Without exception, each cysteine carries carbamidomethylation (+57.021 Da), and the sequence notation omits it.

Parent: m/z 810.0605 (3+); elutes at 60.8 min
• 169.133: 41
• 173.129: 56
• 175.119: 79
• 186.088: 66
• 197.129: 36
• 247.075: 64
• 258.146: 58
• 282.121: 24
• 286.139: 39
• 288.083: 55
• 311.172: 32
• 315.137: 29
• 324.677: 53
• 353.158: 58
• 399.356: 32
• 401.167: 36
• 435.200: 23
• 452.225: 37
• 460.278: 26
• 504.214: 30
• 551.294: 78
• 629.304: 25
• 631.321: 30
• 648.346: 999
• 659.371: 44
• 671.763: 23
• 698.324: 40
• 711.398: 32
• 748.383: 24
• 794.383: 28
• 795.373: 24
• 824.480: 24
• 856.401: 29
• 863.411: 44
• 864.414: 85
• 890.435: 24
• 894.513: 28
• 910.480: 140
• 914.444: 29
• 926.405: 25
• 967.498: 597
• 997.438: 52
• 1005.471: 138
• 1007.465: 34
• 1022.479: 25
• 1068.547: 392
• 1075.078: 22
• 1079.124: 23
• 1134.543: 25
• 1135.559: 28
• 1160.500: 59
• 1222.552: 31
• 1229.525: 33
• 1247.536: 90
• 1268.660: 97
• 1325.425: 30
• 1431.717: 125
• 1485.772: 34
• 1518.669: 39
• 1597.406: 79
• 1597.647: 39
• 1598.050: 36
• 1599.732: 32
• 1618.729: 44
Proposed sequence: MDN[Deamidated]GLIGSHAYSLTGVYPVNYR, probability 75%
Peaks accounted for: int(PV-28) 169.13; y1 175.12; int(PV) 197.13; b2 247.08; int(IGS) 258.15; int(GSH) 282.12; int(N[Deamidated]GL) 286.14; int(DN[Deamidated]G) 288.08; int(PVN) 311.17; y5^2+ 324.68; int(GSHA) 353.16; int(DN[Deamidated]GL) 401.17; y3-17 435.20; y3 452.23; y4 551.29; y5-17 631.32; y5 648.35; y6-17 794.38; y7 910.48; b9 926.41; y8 967.50; b10 997.44; y9 1068.55; b11 1160.50; b12-18 1229.53; b12 1247.54; y11 1268.66; y12 1431.72; b16-18 1599.73

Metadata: This one is from Schistosoma mansoni. The sample: material: esophageal fragment; time: adult, 45 days after mouse infection. Cleaved with trypsin.